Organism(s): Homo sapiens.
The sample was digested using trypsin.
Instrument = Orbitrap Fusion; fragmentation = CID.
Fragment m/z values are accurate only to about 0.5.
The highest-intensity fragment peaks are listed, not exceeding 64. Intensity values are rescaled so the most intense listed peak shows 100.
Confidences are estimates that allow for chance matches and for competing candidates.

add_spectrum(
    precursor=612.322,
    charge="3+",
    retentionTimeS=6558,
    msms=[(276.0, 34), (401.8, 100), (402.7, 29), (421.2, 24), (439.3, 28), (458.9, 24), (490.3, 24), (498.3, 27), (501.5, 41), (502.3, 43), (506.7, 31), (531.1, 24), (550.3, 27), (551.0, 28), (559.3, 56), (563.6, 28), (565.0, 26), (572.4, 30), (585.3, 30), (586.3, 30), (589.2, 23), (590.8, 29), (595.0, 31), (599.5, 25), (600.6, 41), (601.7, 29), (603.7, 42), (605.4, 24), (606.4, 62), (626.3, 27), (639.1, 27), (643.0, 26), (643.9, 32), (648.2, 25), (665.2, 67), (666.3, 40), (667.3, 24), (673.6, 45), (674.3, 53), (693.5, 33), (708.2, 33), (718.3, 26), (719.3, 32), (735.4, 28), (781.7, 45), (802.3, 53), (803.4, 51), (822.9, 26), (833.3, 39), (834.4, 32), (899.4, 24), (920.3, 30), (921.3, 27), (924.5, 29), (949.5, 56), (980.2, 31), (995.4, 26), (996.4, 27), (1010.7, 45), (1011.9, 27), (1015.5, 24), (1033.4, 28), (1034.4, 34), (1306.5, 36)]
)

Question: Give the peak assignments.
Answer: {"y6++": 401.8, "y3": 421.2, "b2": 490.3, "y12+++": 498.3, "y8++": 501.5, "y4": 550.3, "y9++": 559.3, "b3": 589.2, "p-H2O+++": 606.4, "y5-NH3": 648.2, "y5": 665.2, "y11++": 673.6, "b10++": 708.2, "b4": 718.3, "b11++": 781.7, "y6": 802.3, "b5": 833.3, "b6": 920.3, "b7-H2O": 1015.5, "b7": 1033.4}

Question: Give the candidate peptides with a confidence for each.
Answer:
  (tmt)-LFVEDSIHDEFVR | confident

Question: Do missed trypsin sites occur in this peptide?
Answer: Missed cleavages: none.

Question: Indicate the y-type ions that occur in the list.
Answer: y3, y4, y5, y6, y8, y9, y11 and y12.

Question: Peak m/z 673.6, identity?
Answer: The peak at m/z 673.6 belongs to y11++, i.e. the last 11 residues (VEDSIHDEFVR), charge 2+.

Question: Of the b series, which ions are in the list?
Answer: b2, b3, b4, b5, b6, b7, b10 and b11.